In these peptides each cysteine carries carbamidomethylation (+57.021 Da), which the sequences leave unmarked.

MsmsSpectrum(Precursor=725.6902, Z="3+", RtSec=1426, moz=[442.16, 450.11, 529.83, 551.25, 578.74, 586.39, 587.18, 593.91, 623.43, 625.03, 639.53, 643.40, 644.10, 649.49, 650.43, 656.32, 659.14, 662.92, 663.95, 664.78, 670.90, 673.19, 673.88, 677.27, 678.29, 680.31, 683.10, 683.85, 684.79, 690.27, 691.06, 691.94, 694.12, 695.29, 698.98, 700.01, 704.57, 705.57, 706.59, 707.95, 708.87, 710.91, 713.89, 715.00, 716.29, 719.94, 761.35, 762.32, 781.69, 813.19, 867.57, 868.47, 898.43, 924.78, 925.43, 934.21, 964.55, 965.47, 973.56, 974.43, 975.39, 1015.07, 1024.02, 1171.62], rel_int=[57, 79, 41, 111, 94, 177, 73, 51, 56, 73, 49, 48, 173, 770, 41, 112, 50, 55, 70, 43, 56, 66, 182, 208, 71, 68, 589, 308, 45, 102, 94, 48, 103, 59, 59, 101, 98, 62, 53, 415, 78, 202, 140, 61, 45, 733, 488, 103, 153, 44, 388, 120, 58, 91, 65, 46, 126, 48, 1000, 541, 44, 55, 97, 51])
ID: KTPDGDFKDICHPITSSTR
Match probability: 99%
Calculated mass: 2174.0426 Da; Error: +2.8 ppm; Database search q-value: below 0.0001; Source protein: Putative septation protein SpoVG (spoVG, A0AAC9QTK1); Species: Eubacterium limosum; Observed mass: 2174.049 Da; Residues whose order the peaks leave open: G5-D6, F7-K8, H12-I14, T15-R19
Annotated peaks: 973.56 is y17++; 649.49 is y17+++; 719.94 is p-H2O+++; 683.10 is y18+++; 761.35 is y7 or b7; 707.95 is y12++ or b12++; 867.57 is y15++; 586.39 is y10++; 644.10 is y11++; 781.69 is y13++; 964.55 is y17-H2O++; 551.25 is y5; 1024.02 is y18++; 578.74 is y15+++; 924.78 is y16++; 898.43 is y8; 442.16 is b4; 1171.62 is y10; 529.83 is y9++

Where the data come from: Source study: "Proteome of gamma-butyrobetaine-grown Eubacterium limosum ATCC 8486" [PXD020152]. Organism: Eubacterium limosum. Experimental condition: strain: ATCC 8486; genome: CP019962.1; material: cells; treatment: gamma-butyrobetaine as growth substrate; dose: 50 mM; medium: defined anaerobic low salt medium. Digestion protease: trypsin. MS/MS acquired on Orbitrap Fusion. Fragment masses are of low resolution, good to about 0.5 m/z.